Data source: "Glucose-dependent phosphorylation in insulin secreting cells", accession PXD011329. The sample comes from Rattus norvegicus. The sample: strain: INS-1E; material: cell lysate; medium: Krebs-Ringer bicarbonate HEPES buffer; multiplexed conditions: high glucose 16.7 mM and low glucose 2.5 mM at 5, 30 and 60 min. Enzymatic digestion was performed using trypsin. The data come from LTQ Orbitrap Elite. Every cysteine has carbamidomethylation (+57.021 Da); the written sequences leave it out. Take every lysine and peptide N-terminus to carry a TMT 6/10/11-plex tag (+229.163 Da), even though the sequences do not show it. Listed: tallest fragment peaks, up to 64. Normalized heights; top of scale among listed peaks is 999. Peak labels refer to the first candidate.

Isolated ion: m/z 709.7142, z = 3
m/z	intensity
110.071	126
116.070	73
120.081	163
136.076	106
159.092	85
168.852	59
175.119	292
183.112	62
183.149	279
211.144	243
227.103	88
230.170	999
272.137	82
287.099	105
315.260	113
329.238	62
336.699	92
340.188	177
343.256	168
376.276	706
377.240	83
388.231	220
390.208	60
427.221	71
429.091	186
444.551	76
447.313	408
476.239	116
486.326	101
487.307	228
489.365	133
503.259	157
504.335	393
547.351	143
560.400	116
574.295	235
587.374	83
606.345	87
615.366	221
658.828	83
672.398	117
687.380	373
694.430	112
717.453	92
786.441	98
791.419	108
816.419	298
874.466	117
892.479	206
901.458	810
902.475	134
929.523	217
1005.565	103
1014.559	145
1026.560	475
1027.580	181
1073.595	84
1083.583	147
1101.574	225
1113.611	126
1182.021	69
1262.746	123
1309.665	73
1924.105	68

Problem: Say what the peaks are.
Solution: 175.119: y1 | 388.231: y3 | 503.259: y4 | 574.295: y5 | 687.380: y6 | 816.419: y7 | 1026.560: y9 | 343.256: b1 | 487.307: b3 | 615.366: b4 | 786.441: b7 | 901.458: b8 | 1101.574: b10 | 272.137: y2-NH3 | 315.260: a1 | 587.374: a4 | 183.149: internal PL-CO | 211.144: internal PL | 287.099: internal GGGD | 340.188: internal PLE | 427.221: internal SPLE | 230.170: whole tag

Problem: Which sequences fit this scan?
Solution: LGSQGGGDLSPLELADVNR, confident, 99%

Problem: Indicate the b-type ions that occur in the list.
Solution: b1, b3, b4, b7, b8 and b10.

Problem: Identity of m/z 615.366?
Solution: The ion observed at m/z 615.366 is b4. It represents the first 4 residues (LGSQ), charge 1+.

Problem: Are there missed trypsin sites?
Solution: No, none.

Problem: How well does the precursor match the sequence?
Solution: Calculated m/z 709.7130 implies an error of +1.7 ppm.